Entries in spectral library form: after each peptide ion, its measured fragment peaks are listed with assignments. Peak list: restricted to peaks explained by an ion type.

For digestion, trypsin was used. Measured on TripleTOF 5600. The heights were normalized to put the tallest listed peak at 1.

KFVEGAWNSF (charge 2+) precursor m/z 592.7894
166.087 = 0.65 [y1]
253.121 = 1.00 [y2]
349.154 = 0.27 [y3-H2O]
504.275 = 0.42 [b4]
536.221 = 0.36 [y4-NH3]
583.789 = 0.45 [p-H2O²⁺]
632.341 = 0.91 [b6]
810.354 = 0.18 [y7]
818.423 = 0.82 [b7]
909.399 = 0.18 [y8]
932.469 = 0.56 [b8]
1002.478 = 0.18 [b9-NH3]
Certainty: 99%

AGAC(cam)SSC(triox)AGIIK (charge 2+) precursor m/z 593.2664
129.064 = 0.12 [b2]
130.085 = 0.13 [y1-NH3]
133.043 = 0.15 [C(cam) immonium]
147.112 = 0.32 [y1]
200.102 = 0.08 [b3]
260.197 = 0.90 [y2]
360.133 = 0.22 [b4]
373.283 = 0.19 [y3]
430.305 = 1.00 [y4]
501.340 = 0.36 [y5]
534.206 = 0.11 [b6]
652.331 = 0.17 [y6]
685.192 = 0.17 [b7]
728.234 = 0.08 [a8]
756.228 = 0.29 [b8]
813.248 = 0.18 [b9]
826.393 = 0.20 [y8]
898.335 = 0.09 [a10]
926.337 = 0.19 [b10]
969.411 = 0.08 [y9-NH3]
986.436 = 0.11 [y9]
1039.417 = 0.10 [b11]
Certainty: 90%